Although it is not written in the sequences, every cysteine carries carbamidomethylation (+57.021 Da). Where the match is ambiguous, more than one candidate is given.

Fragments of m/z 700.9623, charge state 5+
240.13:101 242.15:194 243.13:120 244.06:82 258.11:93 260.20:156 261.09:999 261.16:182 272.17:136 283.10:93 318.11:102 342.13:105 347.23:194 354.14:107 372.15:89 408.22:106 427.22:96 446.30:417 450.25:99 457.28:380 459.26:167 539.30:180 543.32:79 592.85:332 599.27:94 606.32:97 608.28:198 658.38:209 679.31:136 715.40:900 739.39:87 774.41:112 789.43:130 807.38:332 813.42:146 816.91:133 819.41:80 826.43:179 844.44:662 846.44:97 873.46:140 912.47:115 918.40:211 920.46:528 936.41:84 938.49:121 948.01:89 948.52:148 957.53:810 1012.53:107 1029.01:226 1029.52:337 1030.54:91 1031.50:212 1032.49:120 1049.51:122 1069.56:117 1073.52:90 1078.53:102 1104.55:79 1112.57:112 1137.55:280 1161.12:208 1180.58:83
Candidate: MEGGGAEVHAQLPSLEGDLRGPDVKLEGPDVSLK
Confidence: 90%
Modifications: none
Elemental formula: C150H246N42O52S
Precursor error: +3.8 ppm
Intensity explained: 49%
Backbone bonds with an ion: 13 of 33
Organism: Homo sapiens
Matched peaks:
| m/z | ion |
|---|---|
| 242.15 | QL internal |
| 243.13 | LE internal |
| 258.11 | GAE internal |
| 260.20 | y2 |
| 261.09 | b2 |
| 318.11 | b3 |
| 347.23 | y3 |
| 427.22 | PSLE internal |
| 446.30 | y4 |
| 450.25 | HAQL internal |
| 543.32 | y10(2+) |
| 592.85 | y11(2+) |
| 599.27 | PSLEGD internal |
| 658.38 | y6 |
| 715.40 | y7 |
| 774.41 | y22(3+) |
| 826.43 | y8-18 |
| 844.44 | y8 |
| 948.01 | y18(2+) |
| 948.52 | y18(2+) 13C |
| 957.53 | y9 |
| 1161.12 | y22(2+) |

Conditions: Source species: Homo sapiens. Protease used: trypsin. The spectra were recorded with HCD fragmentation.